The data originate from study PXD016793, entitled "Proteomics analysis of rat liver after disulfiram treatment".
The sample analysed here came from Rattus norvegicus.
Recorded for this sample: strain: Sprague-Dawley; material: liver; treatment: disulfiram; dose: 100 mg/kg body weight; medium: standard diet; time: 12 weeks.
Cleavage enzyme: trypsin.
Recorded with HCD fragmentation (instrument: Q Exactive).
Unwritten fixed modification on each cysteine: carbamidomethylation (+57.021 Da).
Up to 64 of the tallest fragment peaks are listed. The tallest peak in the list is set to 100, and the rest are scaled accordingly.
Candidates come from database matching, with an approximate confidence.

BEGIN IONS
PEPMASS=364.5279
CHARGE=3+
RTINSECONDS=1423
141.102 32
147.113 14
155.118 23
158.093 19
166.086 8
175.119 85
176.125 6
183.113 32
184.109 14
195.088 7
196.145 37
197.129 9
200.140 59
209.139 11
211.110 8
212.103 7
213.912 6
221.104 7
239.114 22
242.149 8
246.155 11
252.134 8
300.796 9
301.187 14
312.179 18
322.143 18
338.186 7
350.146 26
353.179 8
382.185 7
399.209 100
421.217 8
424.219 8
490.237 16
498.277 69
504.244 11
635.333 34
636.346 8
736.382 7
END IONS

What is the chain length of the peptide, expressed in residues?
Peptide length = 9 residues.

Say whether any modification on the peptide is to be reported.
Nope.

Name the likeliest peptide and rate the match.
NLQTHVSHR
Confidence: secure, 99%

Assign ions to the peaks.
175.12 -> y1, 312.18 -> y2, 399.21 -> y3, 498.28 -> y4, 635.33 -> y5, 736.38 -> y6, 158.09 -> y1-NH3, 382.19 -> y3-NH3, 211.11 -> b2-NH3, 338.19 -> b3-H2O, 200.14 -> a2, 221.10 -> int TH-H2O, 239.11 -> int TH, 242.15 -> int LQ

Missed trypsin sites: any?
The peptide contains none.

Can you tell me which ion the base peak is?
Identity of m/z 399.209: y3 - the last 3 residues (SHR), charge 1+.

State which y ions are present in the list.
y1, y2, y3, y4, y5 and y6.